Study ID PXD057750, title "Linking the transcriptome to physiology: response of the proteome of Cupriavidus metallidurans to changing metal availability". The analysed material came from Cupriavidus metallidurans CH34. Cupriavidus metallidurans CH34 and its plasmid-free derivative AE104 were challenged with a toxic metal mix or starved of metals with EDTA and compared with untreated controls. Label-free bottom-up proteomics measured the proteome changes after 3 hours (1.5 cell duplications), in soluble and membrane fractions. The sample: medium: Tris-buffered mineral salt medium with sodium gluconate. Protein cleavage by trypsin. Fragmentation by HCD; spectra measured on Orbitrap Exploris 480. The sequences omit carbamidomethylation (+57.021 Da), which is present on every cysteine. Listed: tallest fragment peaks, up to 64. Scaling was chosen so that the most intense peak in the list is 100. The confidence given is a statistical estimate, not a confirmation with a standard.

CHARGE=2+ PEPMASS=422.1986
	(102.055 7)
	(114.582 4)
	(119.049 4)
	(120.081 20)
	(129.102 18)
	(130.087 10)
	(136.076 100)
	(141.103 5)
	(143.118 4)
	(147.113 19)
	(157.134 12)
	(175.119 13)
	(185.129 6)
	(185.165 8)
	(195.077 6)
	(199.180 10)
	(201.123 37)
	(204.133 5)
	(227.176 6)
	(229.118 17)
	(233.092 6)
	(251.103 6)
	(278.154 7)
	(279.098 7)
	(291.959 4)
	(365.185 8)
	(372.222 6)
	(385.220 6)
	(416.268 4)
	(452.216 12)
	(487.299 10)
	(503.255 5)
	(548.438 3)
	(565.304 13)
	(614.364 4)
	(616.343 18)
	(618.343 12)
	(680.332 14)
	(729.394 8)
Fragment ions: 147.113 y1 +K | 278.154 y2 +M | 365.185 y3 +S | 452.216 y4 +S | 565.304 y5 +L | 680.332 y6 +D | 279.098 b2 +YD | 129.102 y1-H2O | 130.087 y1-NH3 | 251.103 a2 | 201.123 int(LS) | 229.118 int(DL) | 136.076 Y immonium
Shortlist:
1. YDLSSMK - very high
PTMs: none; Elemental formula: C36H58N8O13S; Monoisotopic mass: 842.3844 Da; Bonds covered: 6 of 6; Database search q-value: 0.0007; Source protein: Acyl-CoA ligase putative o-succinylbenzoate-CoA ligase (Rmet_5158, Q1LCV9); Residues: 278-284; Protein's organism: Cupriavidus metallidurans; Neutral mass: 842.383 Da